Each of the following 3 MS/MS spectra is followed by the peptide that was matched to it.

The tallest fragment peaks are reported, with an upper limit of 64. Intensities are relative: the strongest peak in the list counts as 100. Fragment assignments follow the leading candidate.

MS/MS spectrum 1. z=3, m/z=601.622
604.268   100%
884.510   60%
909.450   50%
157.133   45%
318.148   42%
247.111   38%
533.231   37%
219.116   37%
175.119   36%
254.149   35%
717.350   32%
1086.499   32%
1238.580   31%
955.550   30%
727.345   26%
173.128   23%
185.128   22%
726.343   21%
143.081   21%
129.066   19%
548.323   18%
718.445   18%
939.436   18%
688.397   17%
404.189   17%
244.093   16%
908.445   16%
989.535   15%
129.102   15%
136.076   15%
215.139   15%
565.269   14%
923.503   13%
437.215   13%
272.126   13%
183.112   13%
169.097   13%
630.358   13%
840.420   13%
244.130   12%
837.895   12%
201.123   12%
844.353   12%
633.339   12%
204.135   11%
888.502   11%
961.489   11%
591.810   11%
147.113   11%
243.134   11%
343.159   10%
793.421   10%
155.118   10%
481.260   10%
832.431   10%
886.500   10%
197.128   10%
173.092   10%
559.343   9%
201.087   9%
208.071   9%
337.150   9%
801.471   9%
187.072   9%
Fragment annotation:
b2+	129.066
immonium Y	136.076
y1+	175.119
b3+	244.093
int(PGY)	318.148
y3+	404.189
int(DAIH)	437.215
y4+	533.231
b6+	565.269
y5+	604.268
y6+	717.350
y15++	837.895
b10+	939.436
b11+	1086.499
y11+	1238.580
Candidates:
* GADAIHPGYGFLAENDR [99%]
Modified residues: none
Elemental formula: C79H115N23O26
Calculated monoisotopic mass: 1801.8384 Da
Intensity explained: 34%
Cleavages seen: 9 of 16
Order not shown by the fragments: G1-A2, A4-H6, P7-G10, N15-D16

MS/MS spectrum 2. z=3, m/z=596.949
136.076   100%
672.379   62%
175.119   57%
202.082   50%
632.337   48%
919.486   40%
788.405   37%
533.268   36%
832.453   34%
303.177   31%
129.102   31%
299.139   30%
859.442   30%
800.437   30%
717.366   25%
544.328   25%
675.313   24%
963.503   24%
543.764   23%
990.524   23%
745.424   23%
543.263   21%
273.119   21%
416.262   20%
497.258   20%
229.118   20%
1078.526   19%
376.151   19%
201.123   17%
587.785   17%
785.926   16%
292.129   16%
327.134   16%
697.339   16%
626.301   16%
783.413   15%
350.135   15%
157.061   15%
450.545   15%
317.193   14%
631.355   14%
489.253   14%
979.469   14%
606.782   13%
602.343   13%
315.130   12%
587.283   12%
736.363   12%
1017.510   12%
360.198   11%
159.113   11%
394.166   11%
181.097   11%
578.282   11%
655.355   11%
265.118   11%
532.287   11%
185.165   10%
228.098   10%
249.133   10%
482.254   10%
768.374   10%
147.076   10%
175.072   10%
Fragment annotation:
immonium Y	136.076
y1+	175.119
y4++	249.133
a2+	299.139
b2+	327.134
y3+	360.198
y12+++	450.545
y4+	497.258
y11++	606.782
y5+	626.301
y12++	675.313
y6+	697.339
y7+	768.374
Candidates:
* YYLHSLDEAAEHNAR [99%]
Modified residues: none
Elemental formula: C78H113N23O26
Calculated monoisotopic mass: 1787.8227 Da
Intensity explained: 24%
Cleavages seen: 9 of 14
Order not shown by the fragments: S5-E8, N13-A14

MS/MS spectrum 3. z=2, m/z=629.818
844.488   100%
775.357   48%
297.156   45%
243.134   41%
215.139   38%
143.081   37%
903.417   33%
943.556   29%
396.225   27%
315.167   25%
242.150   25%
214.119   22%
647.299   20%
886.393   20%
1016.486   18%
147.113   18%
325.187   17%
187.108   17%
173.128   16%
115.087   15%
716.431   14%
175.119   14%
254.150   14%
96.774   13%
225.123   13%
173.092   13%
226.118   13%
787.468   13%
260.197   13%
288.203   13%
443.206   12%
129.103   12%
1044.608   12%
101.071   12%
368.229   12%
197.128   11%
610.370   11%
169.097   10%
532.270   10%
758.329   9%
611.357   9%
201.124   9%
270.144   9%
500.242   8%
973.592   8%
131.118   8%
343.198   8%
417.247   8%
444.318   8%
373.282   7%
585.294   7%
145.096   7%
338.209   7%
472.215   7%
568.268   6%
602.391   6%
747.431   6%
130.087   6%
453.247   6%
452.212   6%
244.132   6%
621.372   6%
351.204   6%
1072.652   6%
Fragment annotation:
immonium Q	101.071
y1+	175.119
a2+	215.139
b2-H2O+	225.123
b2+	243.134
b2+ M+1	244.132
y2+	288.203
b3-H2O+	338.209
y7-H2O++	443.206
y7++	452.212
y8-NH3++	500.242
y4+	532.270
y5+	647.299
y6-NH3+	758.329
y6+	775.357
y7-NH3+	886.393
y7+	903.417
Candidates:
* ELLQQDEDLR [98%]
Modified residues: none
Elemental formula: C52H87N15O21
Calculated monoisotopic mass: 1257.6201 Da
Intensity explained: 30%
Cleavages seen: 7 of 9
Order not shown by the fragments: E1-L2, E7-D8

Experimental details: Proteins were digested with trypsin. Spectra were acquired by HCD fragmentation; the instrument was Q Exactive.